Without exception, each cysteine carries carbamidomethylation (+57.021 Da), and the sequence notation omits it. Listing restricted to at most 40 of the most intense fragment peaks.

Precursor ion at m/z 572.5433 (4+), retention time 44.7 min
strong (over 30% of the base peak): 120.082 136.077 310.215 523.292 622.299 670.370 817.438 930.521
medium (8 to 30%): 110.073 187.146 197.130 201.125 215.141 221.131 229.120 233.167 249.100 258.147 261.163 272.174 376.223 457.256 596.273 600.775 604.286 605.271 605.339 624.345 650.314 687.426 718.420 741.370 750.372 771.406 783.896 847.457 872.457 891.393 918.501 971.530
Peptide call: QHLENVTEEHVVTFTFTQK
Match confidence: 90%
Mods: none
Molecular formula: C102H155N27O33
Error: +7.0 ppm
From protein: E3 ubiquitin-protein ligase UBR2 (UBR2, Q8IWV8)
Neutral mass: 2286.144 Da
Residues the ladder does not order: Q1-N5, T7-V11, T17-K19
Peak labels:
ion	m/z
y3	376.22
y4	523.29
y5	624.35
y6	771.41
y7	872.46
y8	971.53
y13 2+	783.90
b5	622.30
y2-NH3	258.15
b2-NH3	249.10
b5-H2O	604.29
b5-NH3	605.27
b10-NH3 2+	600.78
b11-NH3 2+	650.31
b13-NH3 2+	750.37
immonium H	110.07
immonium F	120.08

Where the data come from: The sample is from Homo sapiens. Cleaved with trypsin. Fragmentation by HCD.